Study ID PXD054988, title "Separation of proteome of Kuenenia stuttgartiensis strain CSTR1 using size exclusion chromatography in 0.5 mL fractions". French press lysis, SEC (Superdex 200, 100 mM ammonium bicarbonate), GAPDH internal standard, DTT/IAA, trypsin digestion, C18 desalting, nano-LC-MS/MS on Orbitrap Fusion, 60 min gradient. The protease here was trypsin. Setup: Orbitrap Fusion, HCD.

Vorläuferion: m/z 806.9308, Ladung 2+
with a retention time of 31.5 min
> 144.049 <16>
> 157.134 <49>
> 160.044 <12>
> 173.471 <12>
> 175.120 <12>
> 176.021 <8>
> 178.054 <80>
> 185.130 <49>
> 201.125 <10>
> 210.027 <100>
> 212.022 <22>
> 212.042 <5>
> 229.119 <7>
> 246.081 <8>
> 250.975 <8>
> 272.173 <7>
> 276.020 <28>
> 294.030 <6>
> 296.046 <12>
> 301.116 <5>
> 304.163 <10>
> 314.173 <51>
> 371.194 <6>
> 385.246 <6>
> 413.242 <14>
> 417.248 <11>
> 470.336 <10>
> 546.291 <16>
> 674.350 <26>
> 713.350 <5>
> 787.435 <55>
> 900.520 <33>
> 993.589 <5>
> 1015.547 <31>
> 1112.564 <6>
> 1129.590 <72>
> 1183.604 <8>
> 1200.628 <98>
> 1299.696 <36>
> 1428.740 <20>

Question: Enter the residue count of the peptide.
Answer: A total of 14 residues.

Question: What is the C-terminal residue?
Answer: R, that is, arginine.

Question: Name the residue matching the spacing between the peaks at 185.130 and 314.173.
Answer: Observed 129.043, residue mass 129.043, matched to glutamate (E).

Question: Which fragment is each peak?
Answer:
157.134 a2
175.120 y1
185.130 b2
201.125 internal-EV-28
229.119 internal-EV
301.116 internal-AND
304.163 y2
314.173 b3
371.194 internal-LQE
385.246 a4
413.242 b4
417.248 y3
546.291 y4
674.350 y5
713.350 b7
787.435 y6
900.520 y7
1015.547 y8
1112.564 y9-17
1129.590 y9
1183.604 y10-17
1200.628 y10
1299.696 y11
1428.740 y12

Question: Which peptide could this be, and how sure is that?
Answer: AIEVANDILQEIER
Estimated confidence: high
Other candidates: none

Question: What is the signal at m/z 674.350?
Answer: m/z 674.350 represents y5, namely the last 5 residues (QEIER), charge 1+.